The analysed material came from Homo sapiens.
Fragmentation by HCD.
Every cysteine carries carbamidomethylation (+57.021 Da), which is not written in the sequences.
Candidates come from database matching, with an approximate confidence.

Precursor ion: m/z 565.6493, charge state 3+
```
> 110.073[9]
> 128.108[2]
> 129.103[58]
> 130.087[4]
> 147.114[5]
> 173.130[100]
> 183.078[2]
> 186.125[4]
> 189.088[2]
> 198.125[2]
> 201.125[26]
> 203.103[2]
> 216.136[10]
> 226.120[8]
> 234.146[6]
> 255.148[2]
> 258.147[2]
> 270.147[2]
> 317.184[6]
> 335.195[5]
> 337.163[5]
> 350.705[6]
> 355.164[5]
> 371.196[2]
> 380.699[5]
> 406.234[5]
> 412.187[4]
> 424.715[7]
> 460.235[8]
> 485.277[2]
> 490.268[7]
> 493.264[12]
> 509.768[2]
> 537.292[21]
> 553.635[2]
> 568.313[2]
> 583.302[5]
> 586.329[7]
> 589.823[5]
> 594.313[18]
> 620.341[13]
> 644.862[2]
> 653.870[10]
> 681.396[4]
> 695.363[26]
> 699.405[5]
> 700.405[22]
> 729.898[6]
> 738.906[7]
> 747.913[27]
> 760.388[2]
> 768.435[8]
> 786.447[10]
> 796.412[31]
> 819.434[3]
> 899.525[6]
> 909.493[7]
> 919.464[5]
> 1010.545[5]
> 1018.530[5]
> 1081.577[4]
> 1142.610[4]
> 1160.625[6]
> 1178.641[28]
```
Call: SITSKPATLTTTSATSK (99%)
PTMs: none
Molecular formula: C71H127N19O28
Explained intensity: 70%
Taxon: Homo sapiens
Measured neutral mass: 1693.926 Da
Order taken from the database: S1-I2, T3-S4
Explained peaks:
```
> 110.073[9] none
> 128.108[2] none
> 129.103[58] y1-H2O
> 130.087[4] y1-NH3
> 147.114[5] y1
> 173.130[100] a2
> 183.078[2] none
> 186.125[4] none
> 189.088[2] int. TS
> 198.125[2] none
> 201.125[26] b2
> 203.103[2] int. TT
> 216.136[10] y2-H2O
> 226.120[8] none
> 234.146[6] y2
> 255.148[2] none
> 258.147[2] none
> 270.147[2] int. PAT
> 317.184[6] y3-H2O
> 335.195[5] y3
> 337.163[5] none
> 350.705[6] none
> 355.164[5] none
> 371.196[2] b4-H2O
> 380.699[5] none
> 406.234[5] y4
> 412.187[4] none
> 424.715[7] none
> 460.235[8] none
> 485.277[2] none
> 490.268[7] none
> 493.264[12] y5
> 509.768[2] none
> 537.292[21] none
> 553.635[2] none
> 568.313[2] none
> 583.302[5] none
> 586.329[7] none
> 589.823[5] y12²⁺
> 594.313[18] y6
> 620.341[13] none
> 644.862[2] y13-H2O²⁺
> 653.870[10] y13²⁺
> 681.396[4] none
> 695.363[26] y7
> 699.405[5] none
> 700.405[22] none
> 729.898[6] none
> 738.906[7] y15-H2O²⁺
> 747.913[27] y15²⁺
> 760.388[2] none
> 768.435[8] b8-H2O
> 786.447[10] b8
> 796.412[31] y8
> 819.434[3] none
> 899.525[6] b9
> 909.493[7] y9
> 919.464[5] none
> 1010.545[5] y10
> 1018.530[5] none
> 1081.577[4] y11
> 1142.610[4] none
> 1160.625[6] y12-H2O
> 1178.641[28] y12
```